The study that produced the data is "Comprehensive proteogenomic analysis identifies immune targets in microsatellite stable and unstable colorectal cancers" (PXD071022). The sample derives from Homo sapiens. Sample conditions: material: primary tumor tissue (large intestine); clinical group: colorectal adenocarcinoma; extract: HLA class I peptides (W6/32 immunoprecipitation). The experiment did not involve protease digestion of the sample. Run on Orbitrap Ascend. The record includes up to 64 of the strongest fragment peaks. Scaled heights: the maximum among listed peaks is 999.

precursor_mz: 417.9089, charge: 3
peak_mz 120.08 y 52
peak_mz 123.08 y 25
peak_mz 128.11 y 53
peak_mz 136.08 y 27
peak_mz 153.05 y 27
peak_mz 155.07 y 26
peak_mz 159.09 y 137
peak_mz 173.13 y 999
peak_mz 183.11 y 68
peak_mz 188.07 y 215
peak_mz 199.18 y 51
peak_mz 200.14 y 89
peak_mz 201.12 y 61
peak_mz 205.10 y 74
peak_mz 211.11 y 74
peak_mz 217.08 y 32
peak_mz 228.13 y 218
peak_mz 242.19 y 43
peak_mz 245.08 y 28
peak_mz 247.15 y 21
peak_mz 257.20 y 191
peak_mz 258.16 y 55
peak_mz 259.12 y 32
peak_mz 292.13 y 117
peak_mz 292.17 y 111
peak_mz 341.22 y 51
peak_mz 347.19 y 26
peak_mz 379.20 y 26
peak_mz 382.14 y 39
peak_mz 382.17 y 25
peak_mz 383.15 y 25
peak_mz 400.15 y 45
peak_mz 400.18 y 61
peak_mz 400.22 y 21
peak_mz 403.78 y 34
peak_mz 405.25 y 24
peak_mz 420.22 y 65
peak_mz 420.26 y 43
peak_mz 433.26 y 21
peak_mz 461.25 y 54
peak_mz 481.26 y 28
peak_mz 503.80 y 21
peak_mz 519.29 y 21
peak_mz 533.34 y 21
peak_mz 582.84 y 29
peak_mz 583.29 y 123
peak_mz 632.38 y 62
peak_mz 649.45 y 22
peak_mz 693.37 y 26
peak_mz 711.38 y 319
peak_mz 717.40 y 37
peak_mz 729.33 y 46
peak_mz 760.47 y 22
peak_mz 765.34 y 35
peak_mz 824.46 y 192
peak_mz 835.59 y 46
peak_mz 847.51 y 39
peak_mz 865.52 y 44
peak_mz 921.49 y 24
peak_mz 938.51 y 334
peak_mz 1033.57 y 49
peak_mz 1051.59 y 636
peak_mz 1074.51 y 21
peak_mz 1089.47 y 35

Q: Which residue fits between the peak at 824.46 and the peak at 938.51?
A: The distance between the peaks is 114.05, which fits the residue mass of asparagine (N), 114.04.

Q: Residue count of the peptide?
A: Residue count: 10.

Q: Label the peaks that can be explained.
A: 136.08 (imm Y); 159.09 (imm W); 173.13 (a2); 183.11 (b2-H2O); 200.14 (internal-LN-CO); 201.12 (b2); 205.10 (y1); 228.13 (internal-LN); 242.19 (internal-IK); 292.13 (y2); 292.17 (internal-KY); 341.22 (internal-LLN); 379.20 (internal-YKS); 405.25 (internal-IKY); 420.22 (y3); 420.26 (internal-KYK); 461.25 (y7-NH3++); 519.29 (internal-NIKY); 533.34 (internal-IKYK); 582.84 (y9++); 583.29 (y4); 693.37 (y5-H2O); 711.38 (y5); 824.46 (y6); 921.49 (y7-NH3); 938.51 (y7); 1051.59 (y8)

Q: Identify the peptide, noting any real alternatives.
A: SLLNIKYKSW
Conf.: near certain, 99%

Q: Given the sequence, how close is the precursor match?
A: Calc. m/z 417.9080, error +2.0 ppm.

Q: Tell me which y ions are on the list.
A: y1, y2, y3, y4, y5, y6, y7, y8 and y9.

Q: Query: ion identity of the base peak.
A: mz=173.13; ion=a2; description=the first 2 residues (SL), charge 1+, minus CO